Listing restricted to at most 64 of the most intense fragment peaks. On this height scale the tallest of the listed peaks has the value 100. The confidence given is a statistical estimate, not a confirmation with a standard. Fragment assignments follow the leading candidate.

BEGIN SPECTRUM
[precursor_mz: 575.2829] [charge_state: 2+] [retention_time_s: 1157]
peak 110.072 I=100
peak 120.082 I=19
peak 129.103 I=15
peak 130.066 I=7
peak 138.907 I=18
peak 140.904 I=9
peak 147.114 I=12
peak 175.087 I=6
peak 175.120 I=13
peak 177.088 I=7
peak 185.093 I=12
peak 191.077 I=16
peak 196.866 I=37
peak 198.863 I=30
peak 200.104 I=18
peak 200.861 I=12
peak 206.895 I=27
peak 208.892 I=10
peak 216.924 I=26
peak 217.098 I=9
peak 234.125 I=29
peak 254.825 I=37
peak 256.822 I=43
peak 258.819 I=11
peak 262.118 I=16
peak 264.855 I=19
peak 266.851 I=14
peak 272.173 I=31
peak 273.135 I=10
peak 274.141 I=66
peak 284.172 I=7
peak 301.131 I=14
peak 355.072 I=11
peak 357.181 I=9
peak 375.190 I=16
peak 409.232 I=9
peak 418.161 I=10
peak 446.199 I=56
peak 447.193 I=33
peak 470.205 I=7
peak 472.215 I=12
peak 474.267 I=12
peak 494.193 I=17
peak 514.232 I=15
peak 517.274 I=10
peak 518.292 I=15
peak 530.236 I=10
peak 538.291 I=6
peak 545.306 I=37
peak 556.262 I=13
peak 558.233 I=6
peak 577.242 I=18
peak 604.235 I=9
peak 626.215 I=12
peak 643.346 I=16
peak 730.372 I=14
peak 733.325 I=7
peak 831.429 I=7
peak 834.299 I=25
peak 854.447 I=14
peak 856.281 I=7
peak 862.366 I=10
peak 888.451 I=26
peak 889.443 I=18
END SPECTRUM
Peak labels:
* 175.120 = y1
* 272.173 = y2
* 409.232 = y3
* 643.346 = y5
* 730.372 = y6
* 831.429 = y7
* 888.451 = y8
* 262.118 = b2
* 357.181 = y6-NH3^2
* 301.131 = b3-H2O
* 234.125 = a2
* 110.072 = immonium H
* 120.082 = immonium F
Top hit: NFGTSPHHPR (99%)
Modifications: none
Elemental formula: C50H72N18O14
Explained intensity: 26%
Source protein: AB hydrolase-1 domain-containing protein (CAALFM_C110690WA, Q59WE9)
Protein positions: 101-110
Taxon: Candida albicans
Precursor neutral mass: 1148.551 Da

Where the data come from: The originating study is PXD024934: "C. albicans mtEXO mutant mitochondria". Taxonomy: Candida albicans. Conditions of this sample: material: isolated mitochondria; extract: FASP trypsin digest. The proteins had been digested by trypsin. MS instrument: LTQ Orbitrap Elite | fragmentation: HCD.